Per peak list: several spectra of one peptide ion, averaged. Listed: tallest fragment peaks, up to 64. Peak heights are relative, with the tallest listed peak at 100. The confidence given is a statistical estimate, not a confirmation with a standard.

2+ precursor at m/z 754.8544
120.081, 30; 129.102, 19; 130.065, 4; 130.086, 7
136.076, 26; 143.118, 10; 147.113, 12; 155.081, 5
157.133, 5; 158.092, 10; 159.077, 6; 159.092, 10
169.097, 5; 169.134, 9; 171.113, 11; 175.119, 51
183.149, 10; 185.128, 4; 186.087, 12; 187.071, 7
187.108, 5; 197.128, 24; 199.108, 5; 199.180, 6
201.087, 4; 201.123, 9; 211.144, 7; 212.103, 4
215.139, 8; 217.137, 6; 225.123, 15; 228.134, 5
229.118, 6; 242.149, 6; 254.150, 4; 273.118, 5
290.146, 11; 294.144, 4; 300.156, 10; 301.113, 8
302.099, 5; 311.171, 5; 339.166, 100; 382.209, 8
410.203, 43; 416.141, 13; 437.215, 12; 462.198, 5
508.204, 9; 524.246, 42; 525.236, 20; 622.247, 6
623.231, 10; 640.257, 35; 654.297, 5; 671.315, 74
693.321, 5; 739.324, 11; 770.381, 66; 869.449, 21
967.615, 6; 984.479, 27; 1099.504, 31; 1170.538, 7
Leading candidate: E(-18.01)LNADDVVFSFDR, high
Elemental formula: C67H97N17O23
Calculated monoisotopic mass: 1507.6943 Da
Explained intensity: 73%
Cleavages seen: 11 of 12
Source protein: Dipeptide-binding protein (dppA, P23847)
Protein positions: 112-124
Organism: Escherichia coli
Identified fragments:
120.081, 30 [Imm-F]; 129.102, 19 [?]; 130.065, 4 [?]; 130.086, 7 [?]
136.076, 26 [?]; 143.118, 10 [?]; 147.113, 12 [?]; 155.081, 5 [?]
157.133, 5 [?]; 158.092, 10 [y1-NH3]; 159.077, 6 [AD-CO internal]; 159.092, 10 [?]
169.097, 5 [?]; 169.134, 9 [?]; 171.113, 11 [?]; 175.119, 51 [y1]
183.149, 10 [?]; 185.128, 4 [?]; 186.087, 12 [NA internal]; 187.071, 7 [AD internal]
187.108, 5 [?]; 197.128, 24 [a2]; 199.108, 5 [?]; 199.180, 6 [?]
201.087, 4 [?]; 201.123, 9 [?]; 211.144, 7 [?]; 212.103, 4 [?]
215.139, 8 [?]; 217.137, 6 [?]; 225.123, 15 [b2]; 228.134, 5 [LN internal]
229.118, 6 [?]; 242.149, 6 [?]; 254.150, 4 [?]; 273.118, 5 [y2-NH3]
290.146, 11 [y2]; 294.144, 4 [?]; 300.156, 10 [?]; 301.113, 8 [NAD internal]
302.099, 5 [ADD internal]; 311.171, 5 [a3]; 339.166, 100 [b3]; 382.209, 8 [a4]
410.203, 43 [b4]; 416.141, 13 [NADD internal]; 437.215, 12 [y3]; 462.198, 5 [?]
508.204, 9 [b5-NH3]; 524.246, 42 [y4]; 525.236, 20 [?]; 622.247, 6 [b6-H2O]
623.231, 10 [b6-NH3]; 640.257, 35 [b6]; 654.297, 5 [?]; 671.315, 74 [y5]
693.321, 5 [?]; 739.324, 11 [b7]; 770.381, 66 [y6]; 869.449, 21 [y7]
967.615, 6 [?]; 984.479, 27 [y8]; 1099.504, 31 [y9]; 1170.538, 7 [y10]

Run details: The sample was prepared from Escherichia coli. How were the ions fragmented? By HCD.